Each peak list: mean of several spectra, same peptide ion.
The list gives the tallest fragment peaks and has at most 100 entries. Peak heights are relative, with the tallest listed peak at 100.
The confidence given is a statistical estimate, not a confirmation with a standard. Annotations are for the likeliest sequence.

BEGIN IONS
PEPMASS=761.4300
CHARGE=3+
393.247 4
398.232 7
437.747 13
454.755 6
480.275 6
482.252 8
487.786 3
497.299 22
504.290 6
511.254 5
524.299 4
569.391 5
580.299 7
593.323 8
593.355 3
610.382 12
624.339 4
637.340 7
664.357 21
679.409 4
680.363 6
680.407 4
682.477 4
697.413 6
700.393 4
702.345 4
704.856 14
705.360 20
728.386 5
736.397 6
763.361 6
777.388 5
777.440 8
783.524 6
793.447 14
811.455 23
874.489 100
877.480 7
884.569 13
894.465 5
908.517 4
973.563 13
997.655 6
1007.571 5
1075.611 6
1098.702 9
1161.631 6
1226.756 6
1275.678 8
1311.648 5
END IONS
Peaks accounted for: 393.25 [y3 +VFK] | 593.32 [y5 +AE] | 664.36 [y6 +A] | 777.44 [y7 +I] | 874.49 [y8 +P] | 437.75 [y8++] | 973.56 [y9 +V] | 1161.63 [y11 +ST] | 1275.68 [y12 +N] | 736.40 [y14++ +PV] | 398.23 [b4] | 497.30 [b5 +V] | 610.38 [b6 +I] | 697.41 [b7 +S] | 811.46 [b8 +N] | 908.52 [b9 +P] | 1007.57 [b10 +V] | 480.28 [b5-NH3] | 593.36 [b6-NH3] | 679.41 [b7-H2O] | 482.25 [PIAAE internal]
Peptide call: AIVNVISNPVNSTVPIAAEVFK [99%]
Molecular formula: C104H172N26O31 | Explained intensity: 59% | Backbone bonds with an ion: 14 of 21

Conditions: Sampled organism(s): Zea mays. The fragmentation method was CID.